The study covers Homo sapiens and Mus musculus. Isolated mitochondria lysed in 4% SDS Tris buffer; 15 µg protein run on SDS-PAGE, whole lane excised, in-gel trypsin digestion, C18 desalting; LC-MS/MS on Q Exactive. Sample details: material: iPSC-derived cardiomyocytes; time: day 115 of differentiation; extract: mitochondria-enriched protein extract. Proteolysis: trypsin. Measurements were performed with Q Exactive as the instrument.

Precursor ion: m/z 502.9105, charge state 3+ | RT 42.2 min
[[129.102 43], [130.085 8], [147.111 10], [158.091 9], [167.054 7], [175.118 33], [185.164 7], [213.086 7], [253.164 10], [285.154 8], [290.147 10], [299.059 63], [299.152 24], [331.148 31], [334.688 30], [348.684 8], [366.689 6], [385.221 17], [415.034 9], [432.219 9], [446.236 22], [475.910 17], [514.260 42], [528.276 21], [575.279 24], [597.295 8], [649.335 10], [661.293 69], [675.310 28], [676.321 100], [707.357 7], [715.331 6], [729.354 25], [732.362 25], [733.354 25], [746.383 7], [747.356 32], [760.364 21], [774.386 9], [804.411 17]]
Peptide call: SHSGLPGPLAEGNDR, 45%; alternatively SSSPREMQKAEEK, 10%; alternatively anything else, 45%
Another sequence also explains some of the peaks.
Neutral mass: 1505.710 Da
Marked peaks (first sequence): y1-17 (158.09), y1 (175.12), y2 (290.15), y6(2+) (331.15), y6 (661.29), b8 (733.35), y7 (774.39)